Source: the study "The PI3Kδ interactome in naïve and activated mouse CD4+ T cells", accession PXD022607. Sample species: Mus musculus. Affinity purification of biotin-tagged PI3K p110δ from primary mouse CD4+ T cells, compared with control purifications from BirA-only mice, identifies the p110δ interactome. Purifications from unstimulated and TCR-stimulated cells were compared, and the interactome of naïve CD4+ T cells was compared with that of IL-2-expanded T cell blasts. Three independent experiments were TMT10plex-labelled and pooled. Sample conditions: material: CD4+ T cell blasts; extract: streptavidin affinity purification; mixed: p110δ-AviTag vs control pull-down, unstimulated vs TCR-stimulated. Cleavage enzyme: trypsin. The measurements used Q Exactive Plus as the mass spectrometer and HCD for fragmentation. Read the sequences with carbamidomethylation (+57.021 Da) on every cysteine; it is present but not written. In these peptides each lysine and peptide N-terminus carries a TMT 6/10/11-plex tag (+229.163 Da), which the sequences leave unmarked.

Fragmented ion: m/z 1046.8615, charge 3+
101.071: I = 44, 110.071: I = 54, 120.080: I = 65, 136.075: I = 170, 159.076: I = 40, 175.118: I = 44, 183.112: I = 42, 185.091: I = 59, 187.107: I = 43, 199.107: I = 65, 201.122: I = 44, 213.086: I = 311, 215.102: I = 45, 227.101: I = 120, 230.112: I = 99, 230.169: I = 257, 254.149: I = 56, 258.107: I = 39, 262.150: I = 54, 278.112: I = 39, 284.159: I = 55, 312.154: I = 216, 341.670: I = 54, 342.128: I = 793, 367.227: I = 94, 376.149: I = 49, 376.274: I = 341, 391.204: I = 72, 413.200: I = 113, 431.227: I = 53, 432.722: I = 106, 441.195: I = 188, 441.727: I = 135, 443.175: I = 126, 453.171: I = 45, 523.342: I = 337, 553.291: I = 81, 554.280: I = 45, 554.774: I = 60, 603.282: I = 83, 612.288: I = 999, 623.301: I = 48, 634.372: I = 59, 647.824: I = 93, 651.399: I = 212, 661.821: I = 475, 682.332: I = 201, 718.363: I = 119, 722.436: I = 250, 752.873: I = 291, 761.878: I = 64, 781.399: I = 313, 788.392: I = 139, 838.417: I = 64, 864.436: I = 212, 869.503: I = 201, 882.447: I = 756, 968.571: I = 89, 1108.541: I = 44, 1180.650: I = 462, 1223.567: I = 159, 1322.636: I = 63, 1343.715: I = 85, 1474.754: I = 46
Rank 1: HGEEVTPEDVLSAAMYPDVFAQFK
Posterior probability: 0.99
Chemical formula: C137[13C]8H218N30[15N]2O43S
Calculated monoisotopic mass: 3137.5785 Da
Share of listed intensity explained: 93%
Cleavages seen: 19 of 23
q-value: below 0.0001
Neutral mass: 3137.563 Da
Residues the ladder does not order: G2-E3, P7-E8, P17-D18
Annotated peaks: 101.071 imm(Q), 110.071 imm(H), 120.080 imm(F), 136.075 imm(Y), 159.076 internal SA, 183.112 internal VT-H2O, 185.091 internal PD-CO, 187.107 internal DV-CO, 199.107 internal TP, 201.122 internal VT, 213.086 internal PD, 215.102 internal DV, 227.101 internal PE, 230.112 internal SAA, 230.169 intact tag, 312.154 internal PDV, 341.670 b4 2+, 342.128 internal PED, 367.227 b1, 376.149 internal YPD, 376.274 y1, 391.204 b5 2+, 432.722 b6-H2O 2+, 441.195 internal PEDV, 441.727 b6 2+, 443.175 internal TPED, 523.342 y2, 553.291 b3, 554.280 internal PEDVL, 554.774 b8 2+, 603.282 b9-H2O 2+, 612.288 b9 2+, 634.372 y3-NH3, 651.399 y3, 661.821 b10 2+, 682.332 b4, 718.363 b11 2+, 722.436 y4, 752.873 b12-H2O 2+, 761.878 b12 2+, 781.399 b5, 788.392 b13-H2O 2+, 864.436 b6-H2O, 869.503 y5, 882.447 b6, 968.571 y6, 1108.541 b8, 1180.650 y8, 1223.567 b9, 1322.636 b10, 1343.715 y9, 1474.754 y10